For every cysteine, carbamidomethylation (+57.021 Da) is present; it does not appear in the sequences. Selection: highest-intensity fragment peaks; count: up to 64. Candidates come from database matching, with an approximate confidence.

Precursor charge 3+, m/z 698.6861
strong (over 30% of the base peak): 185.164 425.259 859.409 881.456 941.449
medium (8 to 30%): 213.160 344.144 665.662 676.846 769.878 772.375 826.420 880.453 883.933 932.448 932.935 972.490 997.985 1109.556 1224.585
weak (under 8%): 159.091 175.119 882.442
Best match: VLDDLWKDHLSTMDHLR
Probability: 50%
Other possibilities: VIDDLWKDHLSTMDHLR 50%
Assigned peaks (top candidate): 175.119: y1; 425.259: y3; 772.375: y6; 859.409: y7; 972.490: y8; 1109.556: y9; 1224.585: y10; 676.846: y11(2+); 769.878: y12(2+); 826.420: y13(2+); 883.933: y14(2+); 941.449: y15(2+); 997.985: y16(2+); 665.662: y16(3+); 213.160: b2; 932.448: y15-18(2+); 932.935: y15-17(2+); 185.164: a2; 344.144: LDD internal; 159.091: immonium W

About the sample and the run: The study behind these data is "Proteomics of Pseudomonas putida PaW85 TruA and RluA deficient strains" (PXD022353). The sample was prepared from Pseudomonas putida KT2440. Sample details: strain: PaW85 (KT2440 isogenic); material: whole cells; genotype: truA deletion; medium: M9 glucose + casamino acids; time: mid-log phase. Digest: trypsin. These spectra were measured on LTQ Orbitrap XL.